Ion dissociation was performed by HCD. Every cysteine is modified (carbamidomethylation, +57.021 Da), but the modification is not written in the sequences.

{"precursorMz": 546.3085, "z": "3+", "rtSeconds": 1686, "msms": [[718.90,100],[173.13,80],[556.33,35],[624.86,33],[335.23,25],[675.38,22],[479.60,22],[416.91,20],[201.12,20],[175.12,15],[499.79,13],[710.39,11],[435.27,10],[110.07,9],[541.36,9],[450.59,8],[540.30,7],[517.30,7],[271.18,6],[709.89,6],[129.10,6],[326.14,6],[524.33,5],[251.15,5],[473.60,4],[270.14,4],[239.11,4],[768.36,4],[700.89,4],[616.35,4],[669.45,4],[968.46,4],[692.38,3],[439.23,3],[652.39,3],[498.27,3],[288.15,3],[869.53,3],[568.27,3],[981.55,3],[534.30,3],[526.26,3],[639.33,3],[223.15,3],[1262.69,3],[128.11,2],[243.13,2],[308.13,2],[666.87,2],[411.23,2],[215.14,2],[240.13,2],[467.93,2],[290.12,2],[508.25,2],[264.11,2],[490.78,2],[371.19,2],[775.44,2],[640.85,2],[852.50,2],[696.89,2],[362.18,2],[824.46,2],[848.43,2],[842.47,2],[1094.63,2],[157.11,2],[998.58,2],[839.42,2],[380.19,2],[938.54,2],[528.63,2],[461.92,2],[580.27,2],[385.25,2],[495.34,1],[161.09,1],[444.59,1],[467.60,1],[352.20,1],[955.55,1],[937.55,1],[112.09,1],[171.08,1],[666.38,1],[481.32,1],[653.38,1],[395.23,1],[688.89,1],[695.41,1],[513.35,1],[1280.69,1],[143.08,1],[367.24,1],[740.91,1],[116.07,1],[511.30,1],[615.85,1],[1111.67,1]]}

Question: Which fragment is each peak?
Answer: 110.07 -> immonium H; 112.09 -> immonium R-NH3; 157.11 -> y1-H2O; 173.13 -> a2; 175.12 -> y1; 201.12 -> b2; 215.14 -> internal-LE-CO; 223.15 -> internal-HL-CO; 239.11 -> internal-TH; 243.13 -> internal-LE; 251.15 -> internal-HL; 270.14 -> b3-H2O; 271.18 -> y4++; 288.15 -> b3; 308.13 -> internal-STH-H2O; 326.14 -> internal-STH; 335.23 -> y5++; 352.20 -> internal-THL; 362.18 -> internal-HLE-H2O; 367.24 -> internal-PLR; 371.19 -> b4-H2O; 380.19 -> internal-HLE; 435.27 -> y7++; 439.23 -> internal-LSTH; 450.59 -> y11+++; 479.60 -> y12+++; 490.78 -> y8-H2O++; 495.34 -> internal-KPLR; 498.27 -> a5; 499.79 -> y8++; 508.25 -> b5-H2O; 517.30 -> y13+++; 524.33 -> y4-NH3; 526.26 -> b5; 540.30 -> precursor-H2O+++; 541.36 -> y4; 556.33 -> y9++; 615.85 -> y10-H2O++; 616.35 -> y10-NH3++; 624.86 -> y10++; 666.38 -> y11-H2O++; 666.87 -> y11-NH3++; 669.45 -> y5; 675.38 -> y11++; 709.89 -> y12-H2O++; 710.39 -> y12-NH3++; 718.90 -> y12++; 775.44 -> y13++; 839.42 -> b8; 852.50 -> y7-NH3; 869.53 -> y7; 968.46 -> b9; 981.55 -> y8-NH3; 998.58 -> y8; 1094.63 -> y9-NH3; 1111.67 -> y9

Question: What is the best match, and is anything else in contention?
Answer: SLSTHLEAEKPLRR
Match confidence: 99%